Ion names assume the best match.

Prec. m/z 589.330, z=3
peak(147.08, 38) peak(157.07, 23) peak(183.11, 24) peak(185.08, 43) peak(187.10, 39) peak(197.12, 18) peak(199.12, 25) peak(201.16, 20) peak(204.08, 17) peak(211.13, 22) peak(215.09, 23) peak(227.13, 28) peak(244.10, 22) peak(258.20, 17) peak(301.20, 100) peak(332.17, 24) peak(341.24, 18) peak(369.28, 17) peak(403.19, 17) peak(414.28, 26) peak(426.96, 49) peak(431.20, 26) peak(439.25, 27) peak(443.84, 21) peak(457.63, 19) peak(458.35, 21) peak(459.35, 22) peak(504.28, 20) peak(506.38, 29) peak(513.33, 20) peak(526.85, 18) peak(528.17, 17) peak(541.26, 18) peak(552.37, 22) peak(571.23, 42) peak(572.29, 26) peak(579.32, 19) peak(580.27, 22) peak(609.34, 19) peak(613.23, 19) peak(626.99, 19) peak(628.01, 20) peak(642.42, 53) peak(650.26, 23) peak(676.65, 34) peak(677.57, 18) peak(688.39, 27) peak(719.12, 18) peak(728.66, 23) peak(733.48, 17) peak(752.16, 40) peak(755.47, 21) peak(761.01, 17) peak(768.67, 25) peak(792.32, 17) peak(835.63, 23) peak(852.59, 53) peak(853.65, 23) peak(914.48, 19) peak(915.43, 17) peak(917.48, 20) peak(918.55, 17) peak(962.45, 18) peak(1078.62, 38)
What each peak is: y1 = 147.08; y2 = 204.08; y3 = 301.20; y4 = 414.28; y5 = 513.33; y6 = 642.42; y7 = 755.47; y8 = 852.59; y8^2 = 426.96; y10 = 1078.62; b2 = 185.08; b3 = 332.17; b4 = 431.20; b6 = 688.39; b8 = 914.48; b9^2 = 506.38; b12^2 = 676.65; b13^2 = 733.48; y2-NH3 = 187.10; a2 = 157.07; y8 M+1 = 853.65
Putative IDs:
- PSFVKEPEPLEVLPGK (prob. 99%)
Chemical formula: C83H132N18O24
Theoretical neutral mass: 1764.9662 Da
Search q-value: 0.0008
Specificity: one end was not made by the enzyme
Residues the ladder does not order: P1-S2, K5-E6, P7-E8

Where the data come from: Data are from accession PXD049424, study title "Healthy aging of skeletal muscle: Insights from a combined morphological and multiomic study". The sample derives from Homo sapiens. Sample details: material: skeletal muscle biopsy; clinical group: healthy (no neuromuscular disorder); extract: whole tissue protein lysate, tryptic digest. Proteins were cut into peptides with trypsin. Fragmentation was carried out by HCD, with Orbitrap Fusion Lumos as the instrument. The fragment scans are low resolution (about ±0.5 m/z).